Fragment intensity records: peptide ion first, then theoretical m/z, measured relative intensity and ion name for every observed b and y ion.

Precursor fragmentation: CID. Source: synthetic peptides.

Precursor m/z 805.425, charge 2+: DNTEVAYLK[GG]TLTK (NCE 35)
230.077 2 b2
248.160 7 y2
331.125 3 b3
361.245 9 y3
409.261 2 y6(2+)
460.167 10 b4
462.292 33 y4
490.792 8 y7(2+)
526.311 3 y8(2+)
559.236 13 b5
574.783 3 b9(2+)
575.845 3 y9(2+)
625.307 4 b10(2+)
630.273 16 b6
640.366 7 y10(2+)
681.849 15 b11(2+)
690.890 26 y11(2+)
704.430 54 y5
732.372 9 b12(2+)
747.912 35 y12(2+)
793.336 8 b7
817.514 42 y6
906.420 12 b8
980.578 63 y7
1051.615 100 y8
1148.558 11 b9
1150.683 43 y9
1249.606 4 b10
1279.726 13 y10
1362.690 8 b11
1380.773 2 y11
1463.738 8 b12

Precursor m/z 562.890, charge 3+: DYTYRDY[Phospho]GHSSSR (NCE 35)
175.119 9 y1
262.151 6 y2
279.098 9 b2
287.141 9 y5(2+)
315.651 4 y6(2+)
349.183 12 y3
350.158 3 b5(2+)
380.145 6 b3
407.672 4 b6(2+)
436.215 59 y4
437.166 100 y7(2+)
494.680 10 y8(2+)
529.187 6 b7(2+)
573.274 7 y5
626.227 24 b9(2+)
630.295 13 y6
654.262 32 y10(2+)
669.743 9 b10(2+)
699.310 12 b5
704.786 98 y11(2+)
713.259 1 b11(2+)
756.775 1 b12(2+)
814.337 50 b6
873.325 3 y7
988.352 1 y8
1057.366 1 b7
1114.388 7 b8

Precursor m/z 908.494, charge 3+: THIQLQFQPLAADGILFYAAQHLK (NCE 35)
334.198 3 y6(2+)
352.198 19 b3
361.203 2 b6(2+)
397.256 9 y3
415.730 2 y7(2+)
434.737 5 b7(2+)
480.257 14 b4
489.264 4 y8(2+)
498.767 4 b8(2+)
525.314 13 y4
545.806 8 y9(2+)
547.293 4 b9(2+)
593.341 21 b5
596.352 14 y5
602.348 8 y10(2+)
603.835 7 b10(2+)
630.859 15 y11(2+)
639.354 8 b11(2+)
667.389 25 y6
674.872 7 b12(2+)
688.372 8 y12(2+)
721.399 24 b6
723.891 9 y13(2+)
732.386 7 b13(2+)
759.409 12 y14(2+)
760.896 23 b14(2+)
815.951 15 y15(2+)
817.438 33 b15(2+)
830.452 41 y7
864.478 63 y16(2+)
868.468 28 b7
873.981 20 b16(2+)
928.507 10 y17(2+)
947.515 7 b17(2+)
977.520 51 y8
996.526 41 b8
1002.041 57 y18(2+)
1029.046 9 b18(2+)
1064.565 16 b19(2+)
1066.070 26 y19(2+)
1090.604 53 y9
1093.579 6 b9
1100.083 14 b20(2+)
1122.612 54 y20(2+)
1164.113 13 b21(2+)
1186.642 32 y21(2+)
1203.688 10 y10
1206.663 8 b10
1232.642 17 b22(2+)
1243.184 100 y22(2+)
1260.710 16 y11
1277.700 8 b11
1289.184 31 b23(2+)
1311.713 2 y23(2+)
1348.737 5 b12
1375.737 11 y12
1446.774 10 y13
1463.764 6 b13
1517.811 10 y14
1520.786 8 b14
1630.895 2 y15
1633.870 8 b15
1727.948 9 y16
1746.954 2 b16

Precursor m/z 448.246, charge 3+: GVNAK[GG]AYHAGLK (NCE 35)
157.097 4 b2
271.140 2 b3
342.177 1 b4
344.692 2 y6(2+)
380.211 3 y7(2+)
388.255 1 y4
501.280 10 y8(2+)
525.314 1 y5
536.799 12 y9(2+)
584.315 1 b5
593.820 100 y10(2+)

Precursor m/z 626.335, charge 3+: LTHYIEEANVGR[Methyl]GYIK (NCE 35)
352.198 8 b3
460.769 2 y8(2+)
496.288 10 y9(2+)
515.261 6 b4
560.809 12 y10(2+)
585.793 4 b10(2+)
614.304 24 b11(2+)
681.872 27 y12(2+)
707.420 6 y6
727.873 4 b13(2+)
757.388 6 b6
763.404 100 y13(2+)
806.488 4 y7
809.405 12 b14(2+)
831.934 49 y14(2+)
865.947 10 b15(2+)
882.457 6 y15(2+)
886.430 4 b7
920.531 2 y8

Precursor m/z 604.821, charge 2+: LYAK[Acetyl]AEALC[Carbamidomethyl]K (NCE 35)
277.155 25 b2
307.143 17 y2
348.192 10 b3
420.228 14 y3
431.229 4 y7(2+)
466.747 49 y8(2+)
491.265 26 y4
518.297 24 b4
548.279 21 y9(2+)
589.334 15 b5
620.307 30 y5
691.344 79 y6
718.377 12 b6
789.414 10 b7
861.450 33 y7
902.498 15 b8
932.487 100 y8
1062.529 18 b9
1095.550 3 y9

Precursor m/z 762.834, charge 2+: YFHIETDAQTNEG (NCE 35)
319.125 5 y3
420.173 14 y4
448.198 5 b3
548.231 10 y5
553.251 3 b9(2+)
561.282 22 b4
603.775 5 b10(2+)
619.268 7 y6
660.796 19 b11(2+)
681.302 4 y12(2+)
690.325 14 b5
725.318 100 b12(2+)
734.295 6 y7
791.372 7 b6
835.343 5 y8
906.399 13 b7
964.385 3 y9
977.436 25 b8
1077.469 2 y10
1105.495 53 b9
1206.543 21 b10
1214.528 1 y11
1320.585 12 b11

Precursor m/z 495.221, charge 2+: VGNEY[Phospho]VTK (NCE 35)
147.113 6 y1
157.097 9 b2
248.160 17 y2
271.140 12 b3
347.229 15 y3
400.183 25 b4
417.176 78 y6(2+)
445.686 28 y7(2+)
590.259 70 y4
643.212 7 b5
719.301 42 y5
742.281 15 b6
833.344 66 y6
843.328 16 b7
890.366 100 y7

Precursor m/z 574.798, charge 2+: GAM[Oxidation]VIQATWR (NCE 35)
175.119 5 y1
276.101 31 b3
361.198 58 y2
375.170 33 b4
387.716 3 y6(2+)
462.246 48 y3
488.254 74 b5
510.768 54 y8(2+)
533.283 58 y4
546.287 6 y9(2+)
616.312 29 b6
661.342 100 y5
687.349 41 b7
774.426 67 y6
788.397 45 b8
873.494 45 y7
974.476 9 b9
1020.530 1 y8

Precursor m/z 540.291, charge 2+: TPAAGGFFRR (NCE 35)
175.119 39 y1
199.108 18 b2
270.145 30 b3
331.220 3 y2
341.182 20 b4
370.204 11 y6(2+)
398.203 6 b5
405.722 32 y7(2+)
441.241 70 y8(2+)
453.235 8 b9(2+)
455.225 6 b6
478.288 11 y3
489.767 100 y9(2+)
602.293 5 b7
625.357 7 y4
682.378 16 y5
739.400 37 y6
749.362 4 b8
810.437 21 y7
881.474 10 y8
905.463 78 b9

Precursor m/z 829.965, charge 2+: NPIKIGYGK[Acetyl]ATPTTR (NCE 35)
325.187 19 b3
377.214 1 y3
437.243 1 y8(2+)
453.282 8 b4
474.267 39 y4
566.366 31 b5
575.315 21 y5
603.828 1 y11(2+)
623.388 9 b6
641.861 5 b12(2+)
646.352 15 y6
667.875 18 y12(2+)
724.417 24 y13(2+)
772.943 26 y14(2+)
786.451 19 b7
816.457 9 y7
843.472 3 b8
873.479 38 y8
1013.578 9 b9
1036.542 23 y9
1084.615 13 b10
1093.564 100 y10
1185.663 24 b11
1206.648 61 y11
1334.743 29 y12
1447.827 2 y13
1484.811 2 b14

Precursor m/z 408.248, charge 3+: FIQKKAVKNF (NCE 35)
166.086 14 y1
261.160 24 b2
280.129 9 y2
289.668 4 y5(2+)
323.208 11 b5(2+)
353.716 13 y6(2+)
358.726 22 b6(2+)
389.218 5 b3
417.763 7 y7(2+)
472.308 89 b8(2+)
481.793 88 y8(2+)
507.293 13 y4
517.313 1 b4
529.329 36 b9(2+)
538.335 100 y9(2+)
578.330 18 y5
645.408 4 b5
706.425 4 y6
815.514 3 b7

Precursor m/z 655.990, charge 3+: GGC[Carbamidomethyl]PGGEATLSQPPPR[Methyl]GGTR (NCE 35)
275.081 9 b3
276.167 1 y2
426.246 10 y8(2+)
486.177 1 b6
490.275 2 y9(2+)
533.791 5 y10(2+)
590.333 3 y11(2+)
615.219 2 b7
640.857 3 y12(2+)
676.376 5 y13(2+)
740.897 2 y14(2+)
769.408 4 y15(2+)
797.918 4 y16(2+)
846.445 100 y17(2+)
900.388 1 b10
1115.479 3 b12

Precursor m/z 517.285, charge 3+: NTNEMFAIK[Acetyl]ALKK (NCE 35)
216.098 7 b2
371.763 2 y6(2+)
407.281 2 y7(2+)
459.329 2 y4
480.816 7 y8(2+)
546.263 11 b9(2+)
610.857 17 y10(2+)
629.434 3 y5
667.879 100 y11(2+)
702.371 2 b12(2+)
718.403 11 y12(2+)
742.519 2 y6